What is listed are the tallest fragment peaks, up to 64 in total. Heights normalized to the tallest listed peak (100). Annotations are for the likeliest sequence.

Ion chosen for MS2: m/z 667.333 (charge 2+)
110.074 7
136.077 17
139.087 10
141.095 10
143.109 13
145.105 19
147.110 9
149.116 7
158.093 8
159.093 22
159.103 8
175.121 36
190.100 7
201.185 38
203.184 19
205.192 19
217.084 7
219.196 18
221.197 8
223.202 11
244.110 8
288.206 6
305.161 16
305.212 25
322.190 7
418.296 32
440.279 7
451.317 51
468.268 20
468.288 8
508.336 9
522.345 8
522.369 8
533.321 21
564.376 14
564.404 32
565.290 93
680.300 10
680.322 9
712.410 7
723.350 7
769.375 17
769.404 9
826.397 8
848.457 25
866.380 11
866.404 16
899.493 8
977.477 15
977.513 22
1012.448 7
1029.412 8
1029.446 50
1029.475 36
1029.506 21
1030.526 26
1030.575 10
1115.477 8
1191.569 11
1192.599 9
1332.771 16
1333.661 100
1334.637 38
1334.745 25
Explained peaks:
175.121 y1
322.190 y2
565.290 y4
680.322 y5
866.404 y6
468.268 b1
769.375 b3
826.397 b4
158.093 y1-NH3
305.161 y2-NH3
440.279 a1
136.077 imm. Y
159.093 imm. W
305.212 whole tag
Candidate: [iTRAQ8plex]-YWDGWFR
Certainty: confident, 99%
Elemental formula: C59[13C]7H84N15[15N]O14; Theoretical neutral mass: 1332.6558 Da; Matched intensity: 25%; Source protein: Protein phosphatase methylesterase 1 (PPME1, A0ABI8A2Z5); Location: 311-317; Species: Felis catus; Precursor neutral mass: 1332.651 Da

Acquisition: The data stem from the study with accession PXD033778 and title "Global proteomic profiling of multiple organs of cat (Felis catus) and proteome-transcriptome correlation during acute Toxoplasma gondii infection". Organism(s): Felis catus. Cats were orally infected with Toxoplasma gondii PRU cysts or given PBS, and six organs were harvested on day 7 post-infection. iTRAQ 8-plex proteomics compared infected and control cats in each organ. Sample details: time: 7 days post-infection. Protease used: trypsin. Spectrometer: TripleTOF 5600.